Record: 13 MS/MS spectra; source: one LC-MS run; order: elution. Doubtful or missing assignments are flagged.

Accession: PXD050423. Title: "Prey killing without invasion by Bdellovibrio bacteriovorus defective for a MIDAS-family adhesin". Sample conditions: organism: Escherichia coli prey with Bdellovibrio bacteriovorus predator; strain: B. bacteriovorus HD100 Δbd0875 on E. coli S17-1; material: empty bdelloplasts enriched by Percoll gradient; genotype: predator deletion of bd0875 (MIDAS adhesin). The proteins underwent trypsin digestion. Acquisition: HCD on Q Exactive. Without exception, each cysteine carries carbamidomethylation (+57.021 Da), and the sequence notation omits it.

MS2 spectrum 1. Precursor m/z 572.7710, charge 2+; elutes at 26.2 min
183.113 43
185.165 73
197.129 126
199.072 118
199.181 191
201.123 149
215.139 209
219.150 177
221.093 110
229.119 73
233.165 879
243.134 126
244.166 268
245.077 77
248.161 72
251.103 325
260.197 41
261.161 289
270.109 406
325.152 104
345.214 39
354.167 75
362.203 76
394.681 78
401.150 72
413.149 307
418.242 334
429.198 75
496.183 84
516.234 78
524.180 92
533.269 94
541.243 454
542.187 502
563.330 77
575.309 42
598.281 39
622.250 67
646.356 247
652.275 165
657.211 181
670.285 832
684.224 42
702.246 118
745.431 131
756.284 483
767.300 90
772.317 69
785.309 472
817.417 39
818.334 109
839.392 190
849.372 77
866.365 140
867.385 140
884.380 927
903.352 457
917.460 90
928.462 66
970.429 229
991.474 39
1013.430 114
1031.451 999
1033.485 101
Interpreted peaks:
y6 670.285
y7 785.309
y8 884.380
y9 1031.451
y9++ 516.234
b2 261.161
b8 867.385
y6-H2O 652.275
y7-H2O 767.300
y8-H2O 866.365
y9-H2O 1013.430
b8-H2O 849.372
a2 233.165
a8 839.392
Proposed sequence: IFVDEGPSMK plus a sodium ion in place of a proton (+21.982 Da), site not determined (90%)

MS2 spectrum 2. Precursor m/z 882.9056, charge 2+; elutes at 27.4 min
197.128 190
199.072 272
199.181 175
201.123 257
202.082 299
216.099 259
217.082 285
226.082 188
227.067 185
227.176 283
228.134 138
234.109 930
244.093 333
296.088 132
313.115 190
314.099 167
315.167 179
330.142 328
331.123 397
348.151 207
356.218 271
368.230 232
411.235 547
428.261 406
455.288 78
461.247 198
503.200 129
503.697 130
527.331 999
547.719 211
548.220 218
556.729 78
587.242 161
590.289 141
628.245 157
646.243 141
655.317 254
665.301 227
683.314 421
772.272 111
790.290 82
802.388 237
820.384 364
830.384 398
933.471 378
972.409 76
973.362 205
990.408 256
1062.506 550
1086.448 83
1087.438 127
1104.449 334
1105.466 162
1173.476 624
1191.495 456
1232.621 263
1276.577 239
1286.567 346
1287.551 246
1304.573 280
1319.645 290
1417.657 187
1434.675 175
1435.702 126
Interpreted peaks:
y4 461.247
y5 590.289
y7 820.384
y8 933.471
y9 1062.506
y11 1232.621
y12 1319.645
y13 1434.675
b12 1304.573
y13-NH3 1417.657
b12-H2O 1286.567
b12-NH3 1287.551
a12 1276.577
internal LEI 356.218
Proposed sequence: AMQDSGLEITEENATR (99%)
Chemical formula: C70H117N21O30S | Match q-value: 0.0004

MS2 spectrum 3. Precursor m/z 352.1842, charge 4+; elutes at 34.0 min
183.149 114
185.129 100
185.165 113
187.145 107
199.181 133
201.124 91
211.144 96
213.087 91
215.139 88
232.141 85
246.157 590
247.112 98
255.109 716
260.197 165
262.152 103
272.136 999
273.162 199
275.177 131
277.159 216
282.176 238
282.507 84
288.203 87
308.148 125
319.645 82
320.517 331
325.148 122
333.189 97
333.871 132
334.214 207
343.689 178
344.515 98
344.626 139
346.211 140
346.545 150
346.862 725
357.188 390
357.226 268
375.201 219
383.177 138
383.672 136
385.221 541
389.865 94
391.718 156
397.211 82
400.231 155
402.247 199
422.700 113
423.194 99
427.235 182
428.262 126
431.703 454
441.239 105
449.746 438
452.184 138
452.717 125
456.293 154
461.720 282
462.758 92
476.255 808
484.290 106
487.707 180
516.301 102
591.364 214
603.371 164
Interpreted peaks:
y2 246.157
y3 375.201
y8++ 461.720
b2 272.136
b3 385.221
b4 484.290
y3-H2O 357.188
y8-H2O++ 452.717
b2-NH3 255.109
a3 357.226
a4 456.293
Proposed sequence: DRLVPIIADEAR + a calcium ion in place of two protons (+37.947 Da) (site open) (40%)

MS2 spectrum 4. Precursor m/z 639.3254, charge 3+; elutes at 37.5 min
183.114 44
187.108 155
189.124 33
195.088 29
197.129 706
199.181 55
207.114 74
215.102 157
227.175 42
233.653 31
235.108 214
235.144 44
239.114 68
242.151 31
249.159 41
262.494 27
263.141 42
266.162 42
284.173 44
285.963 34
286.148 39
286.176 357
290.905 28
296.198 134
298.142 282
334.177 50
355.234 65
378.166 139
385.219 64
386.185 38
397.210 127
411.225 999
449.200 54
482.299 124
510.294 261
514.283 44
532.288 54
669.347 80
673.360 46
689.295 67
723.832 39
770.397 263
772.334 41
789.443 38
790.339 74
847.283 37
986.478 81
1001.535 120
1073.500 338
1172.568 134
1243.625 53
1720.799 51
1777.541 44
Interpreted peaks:
y2 284.173
y3 385.219
y4 532.288
y5 669.347
y6 770.397
y8 986.478
y9 1073.500
y10 1172.568
b2 197.129
b3 296.198
b4 411.225
b5 510.294
b6 673.360
y2-H2O 266.162
y4-H2O 514.283
a5 482.299
internal VS 187.108
internal YA-CO 207.114
internal VD 215.102
internal YA 235.108
internal VY-CO 235.144
internal TH 239.114
internal VY 263.141
internal VYA 334.177
internal DVY 378.166
internal THF 386.185
Proposed sequence: [Delta:H(2)C(2)]-LGVDVYAVSTDTHFTHK (90%)
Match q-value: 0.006

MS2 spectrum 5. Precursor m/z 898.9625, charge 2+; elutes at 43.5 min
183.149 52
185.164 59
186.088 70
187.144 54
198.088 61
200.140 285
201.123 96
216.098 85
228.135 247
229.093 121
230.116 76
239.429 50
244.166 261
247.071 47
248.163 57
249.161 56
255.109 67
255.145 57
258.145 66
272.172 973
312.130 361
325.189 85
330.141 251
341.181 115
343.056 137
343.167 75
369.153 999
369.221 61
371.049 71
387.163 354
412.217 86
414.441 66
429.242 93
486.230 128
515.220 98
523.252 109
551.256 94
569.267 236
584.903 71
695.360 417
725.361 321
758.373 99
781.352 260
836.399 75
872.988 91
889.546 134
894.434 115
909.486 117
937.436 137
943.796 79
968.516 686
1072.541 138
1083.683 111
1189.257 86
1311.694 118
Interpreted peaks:
y2 244.166
y4 429.242
y7 758.373
y9 968.516
y12 1311.694
b2 229.093
b3 330.141
b4 387.163
b5 486.230
y4-NH3 412.217
b3-H2O 312.130
b4-H2O 369.153
b6-H2O 569.267
internal NA 186.088
internal NT-H2O 198.088
internal IN-CO 200.140
internal VT 201.123
internal NT 216.098
internal IN 228.135
internal TGV 258.145
internal PIN 325.189
Proposed sequence: [Carbamyl]-ANTGVTLEPINSQNAPK (90%)
Chemical formula: C75H125N23O28 | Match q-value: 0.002

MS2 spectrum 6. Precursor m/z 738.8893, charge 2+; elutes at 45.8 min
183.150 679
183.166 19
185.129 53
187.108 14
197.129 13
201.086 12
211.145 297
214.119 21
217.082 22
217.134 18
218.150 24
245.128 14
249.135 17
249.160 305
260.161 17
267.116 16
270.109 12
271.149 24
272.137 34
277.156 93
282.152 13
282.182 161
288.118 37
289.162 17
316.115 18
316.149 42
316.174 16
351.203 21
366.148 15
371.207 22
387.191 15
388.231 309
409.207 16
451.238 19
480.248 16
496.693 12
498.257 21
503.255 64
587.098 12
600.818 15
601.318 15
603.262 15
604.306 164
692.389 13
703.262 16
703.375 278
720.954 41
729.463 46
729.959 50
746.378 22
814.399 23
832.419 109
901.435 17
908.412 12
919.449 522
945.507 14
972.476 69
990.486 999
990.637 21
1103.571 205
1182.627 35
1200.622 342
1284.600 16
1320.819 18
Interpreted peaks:
y2 289.162
y3 388.231
y4 503.255
y5 604.306
y6 703.375
y7 832.419
y8 919.449
y9 990.486
y10 1103.571
y11 1200.622
y11++ 600.818
b2 277.156
y2-NH3 272.137
y3-NH3 371.207
y7-H2O 814.399
y8-H2O 901.435
y9-H2O 972.476
a2 249.160
internal LP-CO 183.150
internal IA 185.129
internal LP 211.145
internal VN 214.119
internal SE 217.082
internal ASE-H2O 270.109
internal PIA 282.182
internal ASE 288.118
internal SEV 316.149
internal ASEV 387.191
internal PIASE 498.257
y11++ iso1 601.318
Proposed sequence: YLPIASEVTDVNR (99%)
Chemical formula: C65H105N17O22 | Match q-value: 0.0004

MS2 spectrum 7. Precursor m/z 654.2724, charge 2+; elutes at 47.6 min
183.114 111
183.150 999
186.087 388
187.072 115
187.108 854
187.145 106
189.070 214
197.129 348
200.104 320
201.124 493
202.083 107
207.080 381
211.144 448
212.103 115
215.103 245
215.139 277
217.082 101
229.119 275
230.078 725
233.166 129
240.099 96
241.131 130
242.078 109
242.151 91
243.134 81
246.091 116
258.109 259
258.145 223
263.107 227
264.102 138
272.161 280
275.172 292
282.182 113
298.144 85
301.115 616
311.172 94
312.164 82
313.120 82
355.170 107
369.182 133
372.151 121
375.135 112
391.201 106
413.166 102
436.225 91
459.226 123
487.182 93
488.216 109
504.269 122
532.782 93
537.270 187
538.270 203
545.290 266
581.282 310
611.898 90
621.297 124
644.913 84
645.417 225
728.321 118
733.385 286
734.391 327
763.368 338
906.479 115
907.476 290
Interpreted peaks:
y2 207.080
y3 264.102
b2 230.078
b3 301.115
b4 372.151
b5 487.182
b8 728.321
y2-H2O 189.070
y3-H2O 246.091
a2 202.083
Proposed sequence: NDAADLGAAGGMGGM (99%)
Chemical formula: C50H82N16O21S2 | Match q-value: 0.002

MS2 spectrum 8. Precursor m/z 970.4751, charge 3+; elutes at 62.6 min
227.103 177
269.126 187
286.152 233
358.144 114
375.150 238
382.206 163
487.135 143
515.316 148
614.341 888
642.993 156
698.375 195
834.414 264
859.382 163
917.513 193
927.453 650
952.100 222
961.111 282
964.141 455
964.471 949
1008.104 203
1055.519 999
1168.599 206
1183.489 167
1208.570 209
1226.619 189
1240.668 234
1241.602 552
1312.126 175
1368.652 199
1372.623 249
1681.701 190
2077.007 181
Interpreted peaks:
y11++ 614.341
y15++ 834.414
y17++ 927.453
y24++ 1312.126
b2 286.152
b9 1055.519
b11 1241.602
b12 1372.623
b15 1681.701
b2-NH3 269.126
prec-H2O+++ 964.141
prec-NH3+++ 964.471
internal PE 227.103
Proposed sequence: ERAPELMIDGEMHGDAALVEAIRNDR with an M+1 precursor (60%)

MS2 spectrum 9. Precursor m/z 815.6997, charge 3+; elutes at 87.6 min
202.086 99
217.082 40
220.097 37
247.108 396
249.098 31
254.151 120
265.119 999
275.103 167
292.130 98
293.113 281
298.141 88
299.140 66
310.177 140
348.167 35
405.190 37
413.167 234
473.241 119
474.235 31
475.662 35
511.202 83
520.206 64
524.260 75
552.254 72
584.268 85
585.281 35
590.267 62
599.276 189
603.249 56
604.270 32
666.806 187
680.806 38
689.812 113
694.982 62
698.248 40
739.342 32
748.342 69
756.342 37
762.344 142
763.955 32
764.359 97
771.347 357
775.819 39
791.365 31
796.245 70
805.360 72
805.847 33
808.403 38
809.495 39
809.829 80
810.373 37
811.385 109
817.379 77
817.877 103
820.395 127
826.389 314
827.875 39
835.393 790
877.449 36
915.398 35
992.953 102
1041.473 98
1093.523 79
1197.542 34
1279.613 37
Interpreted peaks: no ion series assigned
Proposed sequence: not identified

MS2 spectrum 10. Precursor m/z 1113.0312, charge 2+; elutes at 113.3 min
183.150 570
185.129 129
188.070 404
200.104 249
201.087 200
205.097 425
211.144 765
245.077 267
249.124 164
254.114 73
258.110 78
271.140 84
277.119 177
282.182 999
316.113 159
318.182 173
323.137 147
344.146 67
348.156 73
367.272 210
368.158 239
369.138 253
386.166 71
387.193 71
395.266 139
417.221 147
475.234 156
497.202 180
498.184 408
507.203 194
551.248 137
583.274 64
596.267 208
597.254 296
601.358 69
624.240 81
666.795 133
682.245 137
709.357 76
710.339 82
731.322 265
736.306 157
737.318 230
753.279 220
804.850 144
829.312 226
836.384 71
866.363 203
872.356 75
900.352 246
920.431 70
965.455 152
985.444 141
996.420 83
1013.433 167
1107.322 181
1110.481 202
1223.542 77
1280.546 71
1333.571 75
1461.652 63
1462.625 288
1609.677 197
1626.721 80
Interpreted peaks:
y1 205.097
y2 318.182
b2 200.104
b3 271.140
b4 386.166
b15 1626.721
b3-NH3 254.114
b4-H2O 368.158
b4-NH3 369.138
b5-H2O 497.202
b5-NH3 498.184
b6-H2O 596.267
b6-NH3 597.254
b7-H2O 709.357
b7-NH3 710.339
b10-H2O 965.455
b13-NH3 1333.571
b13-H2O++ 666.795
b14-NH3 1462.625
b14-H2O++ 731.322
b15-NH3 1609.677
b15-H2O++ 804.850
internal AAD 258.110
internal PLA 282.182
internal ADE 316.113
internal DEV 344.146
internal PLAI 395.266
Proposed sequence: QAADEVLAGQHDDEFPLAIW (90%)
Chemical formula: C100H145N25O33 | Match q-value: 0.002

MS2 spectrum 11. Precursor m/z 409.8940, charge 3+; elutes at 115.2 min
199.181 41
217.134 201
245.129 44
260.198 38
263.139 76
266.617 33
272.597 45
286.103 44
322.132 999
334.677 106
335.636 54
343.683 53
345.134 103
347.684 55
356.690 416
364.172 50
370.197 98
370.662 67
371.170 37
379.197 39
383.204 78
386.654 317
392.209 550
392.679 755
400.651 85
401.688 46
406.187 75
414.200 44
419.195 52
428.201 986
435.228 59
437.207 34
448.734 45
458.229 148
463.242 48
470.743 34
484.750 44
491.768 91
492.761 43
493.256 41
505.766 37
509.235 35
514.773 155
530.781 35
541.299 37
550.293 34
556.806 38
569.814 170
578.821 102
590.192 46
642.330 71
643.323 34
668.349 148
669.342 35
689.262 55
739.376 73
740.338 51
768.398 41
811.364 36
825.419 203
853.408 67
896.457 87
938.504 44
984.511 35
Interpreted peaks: no ion series assigned
Proposed sequence: no confident match

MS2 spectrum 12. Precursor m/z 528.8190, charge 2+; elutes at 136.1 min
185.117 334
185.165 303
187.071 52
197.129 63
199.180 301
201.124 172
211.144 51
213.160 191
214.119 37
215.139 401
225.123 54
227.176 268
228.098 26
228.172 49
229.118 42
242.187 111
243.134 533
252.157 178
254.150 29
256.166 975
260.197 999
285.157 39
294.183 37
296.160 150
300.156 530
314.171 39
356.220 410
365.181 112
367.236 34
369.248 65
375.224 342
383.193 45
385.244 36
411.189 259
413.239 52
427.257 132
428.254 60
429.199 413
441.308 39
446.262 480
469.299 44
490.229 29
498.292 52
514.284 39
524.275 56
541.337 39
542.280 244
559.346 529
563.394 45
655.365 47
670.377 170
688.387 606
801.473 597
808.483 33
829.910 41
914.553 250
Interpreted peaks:
y2 260.197
y3 375.224
y4 446.262
y5 559.346
y6 688.387
y7 801.473
y8 914.553
b2 256.166
b3 369.248
b4 498.292
y2-H2O 242.187
y4-H2O 428.254
y5-H2O 541.337
y6-H2O 670.377
a2 228.172
internal AD 187.071
internal LL-CO 199.180
internal DL-CO 201.124
internal LE-CO 215.139
internal LE-H2O 225.123
internal LL 227.176
internal DL 229.118
internal LE 243.134
internal EIA-H2O 296.160
internal IAD 300.156
internal EIA 314.171
internal LLE 356.220
internal IADL 413.239
internal LEIA 427.257
internal EIAD 429.199
internal LLEI 469.299
Proposed sequence: [Carbamyl]-VLLEIADLK (90%)
Chemical formula: C48H85N11O15 | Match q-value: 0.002

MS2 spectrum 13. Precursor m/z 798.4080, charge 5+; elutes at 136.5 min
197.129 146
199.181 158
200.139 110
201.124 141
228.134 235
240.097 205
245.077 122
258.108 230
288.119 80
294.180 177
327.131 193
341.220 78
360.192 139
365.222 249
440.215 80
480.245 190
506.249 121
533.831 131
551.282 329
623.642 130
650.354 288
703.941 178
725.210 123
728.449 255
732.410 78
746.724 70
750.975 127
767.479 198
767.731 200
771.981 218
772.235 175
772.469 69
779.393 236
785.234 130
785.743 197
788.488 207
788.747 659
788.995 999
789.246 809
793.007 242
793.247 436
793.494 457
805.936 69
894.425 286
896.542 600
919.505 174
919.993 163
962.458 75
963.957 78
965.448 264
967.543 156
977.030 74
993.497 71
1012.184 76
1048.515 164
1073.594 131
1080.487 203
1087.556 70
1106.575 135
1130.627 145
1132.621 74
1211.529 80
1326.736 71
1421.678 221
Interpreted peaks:
y2 294.180
y3 365.222
y4 480.245
y5 551.282
y6 650.354
y7 779.393
y8 894.425
y9 965.448
y10 1080.487
y11 1211.529
y13 1421.678
y17++ 963.957
b3 288.119
internal ADA 258.108
internal HRPD 506.249
Proposed sequence: SAEQSLIN[Deamidated]LATDHLDLLLIHRPDPLMDADEVADAFK (25%); else SAEQSLINLATDHLDLLLIHRPDPLMDADEVADAFK with an M+1 precursor (5%)